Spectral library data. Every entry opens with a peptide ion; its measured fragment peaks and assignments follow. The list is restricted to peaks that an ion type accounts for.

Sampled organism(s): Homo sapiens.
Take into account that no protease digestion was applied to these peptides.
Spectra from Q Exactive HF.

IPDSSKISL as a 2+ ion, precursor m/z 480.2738
70.066 | 56 immonium P
86.097 | 88 immonium L/I
132.102 | 11 y(1)
183.149 | 6 a(2)
185.092 | 8 internal-PD-CO
211.144 | 6 b(2)
213.087 | 11 internal-PD
219.134 | 19 y(2)
387.150 | 4 internal-PDSS
416.249 | 5 internal-SSKI
515.246 | 8 internal-PDSSK
610.318 | 6 b(6)-H2O
628.330 | 7 b(6)
634.375 | 11 y(6)
749.401 | 17 y(7)
828.447 | 10 b(8)
846.454 | 100 y(8)
Confidence: firm

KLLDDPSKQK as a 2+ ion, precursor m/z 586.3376
84.045 | 6 immonium Q-NH3
84.081 | 87 immonium K-NH3
86.097 | 8 immonium L/I
101.071 | 5 immonium Q
129.102 | 100 y(1)-H2O
130.087 | 6 y(1)-NH3
147.113 | 10 y(1)
224.176 | 3 b(2)-H2O
242.187 | 7 b(2)
257.161 | 6 y(2)-H2O
258.145 | 8 y(2)-NH3
275.172 | 4 y(2)
313.187 | 5 internal-PSK
355.270 | 4 b(3)
428.215 | 4 internal-DPSK
441.246 | 6 internal-PSKQ
470.297 | 7 b(4)
569.338 | 3 y(5)-H2O
570.323 | 3 y(5)-NH3
577.827 | 4 parent-NH3 2+
702.377 | 12 y(6)
817.405 | 12 y(7)
897.496 | 19 b(8)
930.487 | 43 y(8)
1043.572 | 24 y(9)
1171.660 | 21 parent
Confidence: firm